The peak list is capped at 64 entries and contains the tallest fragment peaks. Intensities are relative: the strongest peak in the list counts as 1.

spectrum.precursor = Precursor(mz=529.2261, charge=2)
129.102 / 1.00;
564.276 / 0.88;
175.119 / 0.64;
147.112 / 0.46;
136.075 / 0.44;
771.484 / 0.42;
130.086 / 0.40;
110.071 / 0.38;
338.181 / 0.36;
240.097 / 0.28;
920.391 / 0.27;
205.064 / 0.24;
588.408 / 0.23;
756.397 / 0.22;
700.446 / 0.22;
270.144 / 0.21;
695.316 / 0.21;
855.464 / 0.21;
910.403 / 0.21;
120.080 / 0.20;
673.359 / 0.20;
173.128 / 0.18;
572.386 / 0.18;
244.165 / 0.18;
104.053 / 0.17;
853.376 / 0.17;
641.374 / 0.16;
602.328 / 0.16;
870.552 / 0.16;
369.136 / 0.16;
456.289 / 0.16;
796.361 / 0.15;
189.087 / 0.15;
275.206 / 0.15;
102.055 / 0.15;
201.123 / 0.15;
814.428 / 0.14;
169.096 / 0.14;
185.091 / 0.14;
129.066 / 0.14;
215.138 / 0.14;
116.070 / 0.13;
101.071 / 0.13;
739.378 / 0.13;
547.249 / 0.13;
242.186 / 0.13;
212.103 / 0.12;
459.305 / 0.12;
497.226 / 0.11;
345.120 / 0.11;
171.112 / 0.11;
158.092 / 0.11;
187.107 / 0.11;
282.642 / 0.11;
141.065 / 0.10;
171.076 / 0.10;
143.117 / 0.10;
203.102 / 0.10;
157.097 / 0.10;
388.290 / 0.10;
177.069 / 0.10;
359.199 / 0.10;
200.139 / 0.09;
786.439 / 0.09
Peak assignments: 175.12 = y1, 338.18 = y2, 564.28 = y4, 282.64 = y4^2, 695.32 = y5, 796.36 = y6, 853.38 = y7, 910.40 = y8, 205.06 = b2, 158.09 = y1-NH3, 547.25 = y4-NH3, 141.07 = b2-CH4SO, 345.12 = b4-H2O, 177.07 = a2, 497.23 = p-CH4SO^2, 102.06 = Imm-E, 104.05 = Imm-M, 136.08 = Imm-Y
Hits:
1. M[+15.9949]GGTMPEYR (confidence 0.99)
Modified residues: oxidation on M1
Formula: C43H68N12O15S2
Monoisotopic mass: 1056.4369 Da
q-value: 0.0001
Neutral mass: 1056.438 Da
Order taken from the database: P6-E7

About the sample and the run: Organism(s): Mus musculus. The sample: material: primary hepatocytes; genotype: overexpression of human CHCHD2 (adenovirus); extract: co-immunoprecipitation eluate. For digestion, trypsin was used. Measurements were performed with Q Exactive HF as the instrument.